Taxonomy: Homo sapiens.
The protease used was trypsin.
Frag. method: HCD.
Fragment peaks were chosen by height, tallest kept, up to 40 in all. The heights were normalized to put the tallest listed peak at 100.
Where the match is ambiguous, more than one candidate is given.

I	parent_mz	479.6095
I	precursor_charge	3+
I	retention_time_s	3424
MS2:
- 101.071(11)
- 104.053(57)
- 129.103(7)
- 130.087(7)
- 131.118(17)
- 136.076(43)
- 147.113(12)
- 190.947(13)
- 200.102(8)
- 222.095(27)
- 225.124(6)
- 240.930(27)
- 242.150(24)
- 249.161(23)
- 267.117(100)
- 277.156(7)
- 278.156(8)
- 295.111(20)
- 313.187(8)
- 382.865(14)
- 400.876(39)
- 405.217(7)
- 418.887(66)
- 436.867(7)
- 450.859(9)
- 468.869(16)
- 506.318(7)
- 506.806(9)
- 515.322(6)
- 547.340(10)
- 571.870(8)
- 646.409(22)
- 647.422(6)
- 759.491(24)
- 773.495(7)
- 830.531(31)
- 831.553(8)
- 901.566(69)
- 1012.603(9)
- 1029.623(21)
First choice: MYLQAAIVRIMK [0.99]
Calculated monoisotopic mass: 1435.8043 Da | Precursor mass error: +1.6 ppm | Explained intensity: 66% | From protein: Cullin-2 (CUL2, Q13617) | Species: Homo sapiens
Fragment ions:
- immonium Q, 101.071
- immonium M, 104.053
- y1-H2O+, 129.103
- y1-NH3+, 130.087
- immonium Y, 136.076
- y1+, 147.113
- int QA, 200.102
- int LQ, 242.150
- int YL-CO, 249.161
- a2+, 267.117
- int YL, 277.156
- y2+, 278.156
- b2+, 295.111
- int LQA, 313.187
- int YLQ, 405.217
- y9-NH3++, 506.806
- y9++, 515.322
- y4+, 547.340
- y5+, 646.409
- y6+, 759.491
- y7+, 830.531
- y8+, 901.566
- y9-NH3+, 1012.603
- y9+, 1029.623